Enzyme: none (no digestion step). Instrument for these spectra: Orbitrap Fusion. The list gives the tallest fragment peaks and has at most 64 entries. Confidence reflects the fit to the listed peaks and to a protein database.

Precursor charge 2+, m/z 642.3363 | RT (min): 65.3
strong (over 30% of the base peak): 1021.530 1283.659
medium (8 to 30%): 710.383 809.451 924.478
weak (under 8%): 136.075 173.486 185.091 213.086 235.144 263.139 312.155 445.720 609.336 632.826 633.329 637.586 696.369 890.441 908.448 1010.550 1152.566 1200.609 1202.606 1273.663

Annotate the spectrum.
136.08 [imm(Y)], 185.09 [int. PD-CO], 213.09 [int. PD], 235.14 [a2], 263.14 [b2], 312.16 [int. VPD], 609.34 [y5], 633.33 [parent-H2O^2], 710.38 [y6], 809.45 [y7], 924.48 [y8], 1021.53 [y9], 1152.57 [b10], 1283.66 [parent]

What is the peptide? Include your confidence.
YVPDVTGRYTI [99%]

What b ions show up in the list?
b2 and b10.

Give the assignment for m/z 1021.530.
The ion at m/z 1021.530 is y9, corresponding to the last 9 residues (PDVTGRYTI), charge 1+.

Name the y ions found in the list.
y5, y6, y7, y8 and y9.